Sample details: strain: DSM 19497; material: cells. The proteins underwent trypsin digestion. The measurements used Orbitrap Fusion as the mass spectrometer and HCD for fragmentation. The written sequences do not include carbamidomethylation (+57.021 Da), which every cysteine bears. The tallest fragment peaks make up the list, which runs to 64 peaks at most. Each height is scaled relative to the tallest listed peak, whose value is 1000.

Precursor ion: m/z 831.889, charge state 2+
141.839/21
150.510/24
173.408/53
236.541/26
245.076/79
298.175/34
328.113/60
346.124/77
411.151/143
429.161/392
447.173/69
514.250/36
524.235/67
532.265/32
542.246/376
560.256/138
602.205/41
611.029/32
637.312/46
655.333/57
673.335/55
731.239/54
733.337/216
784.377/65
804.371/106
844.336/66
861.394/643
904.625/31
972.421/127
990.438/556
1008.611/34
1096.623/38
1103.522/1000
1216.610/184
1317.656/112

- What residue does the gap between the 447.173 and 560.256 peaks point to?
  Observed 113.083, residue mass 113.084, matched to leucine or isoleucine (L/I).

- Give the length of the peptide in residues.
  Its length is 16 residues.

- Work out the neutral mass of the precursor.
  The expression (m/z − 1.00728) × 2 evaluates to 1661.763 Da.

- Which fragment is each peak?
  y7 = 733.34, y8 +A = 804.37, y9 +G = 861.39, y10 +E = 990.44, y11 +I = 1103.52, y12 +I = 1216.61, y13 +T = 1317.66, b2 +DE = 245.08, b3 +T = 346.12, b4 +T = 447.17, b5 +I = 560.26, b6 +I = 673.34, y10-H2O = 972.42, b3-H2O = 328.11, b4-H2O = 429.16, b5-H2O = 542.25, b6-H2O = 655.33, b7-H2O = 784.38, a5 = 532.27

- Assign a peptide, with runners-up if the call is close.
  DETTIIEGAGDDADIK [99%]

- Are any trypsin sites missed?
  The peptide contains none.

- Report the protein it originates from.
  Chaperonin GroEL (groL2, A0A0D8FWT3), residues 326 to 341.

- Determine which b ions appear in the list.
  b2, b3, b4, b5 and b6.

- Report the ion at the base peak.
  What appears at m/z 1103.522 is y11, namely the last 11 residues (IEGAGDDADIK), charge 1+.